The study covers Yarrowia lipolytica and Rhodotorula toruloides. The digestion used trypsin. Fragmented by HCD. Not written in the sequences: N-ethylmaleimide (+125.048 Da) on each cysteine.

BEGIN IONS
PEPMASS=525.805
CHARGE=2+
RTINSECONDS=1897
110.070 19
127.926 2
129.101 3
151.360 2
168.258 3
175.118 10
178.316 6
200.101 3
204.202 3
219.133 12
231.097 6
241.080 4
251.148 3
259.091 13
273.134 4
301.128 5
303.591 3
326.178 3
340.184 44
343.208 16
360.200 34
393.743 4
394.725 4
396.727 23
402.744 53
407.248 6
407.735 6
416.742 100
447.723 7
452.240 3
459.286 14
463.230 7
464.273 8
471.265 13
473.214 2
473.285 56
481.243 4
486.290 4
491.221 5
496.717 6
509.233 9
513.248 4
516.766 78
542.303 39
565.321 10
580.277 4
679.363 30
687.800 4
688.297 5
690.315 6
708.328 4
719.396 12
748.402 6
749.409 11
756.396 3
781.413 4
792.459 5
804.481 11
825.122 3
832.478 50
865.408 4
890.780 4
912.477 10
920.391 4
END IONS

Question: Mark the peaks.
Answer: 219.133 = y2, 486.290 = y5, 781.413 = y8, 407.248 = b3, 565.321 = b5, 719.396 = b7, 360.200 = b7^2+, 832.478 = b8, 416.742 = b8^2+, 473.285 = b9^2+, 407.735 = b8-H2O^2+, 464.273 = b9-H2O^2+, 804.481 = a8, 110.070 = imm. H

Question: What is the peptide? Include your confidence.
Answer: {"LRHTGPGLLS": 0.98}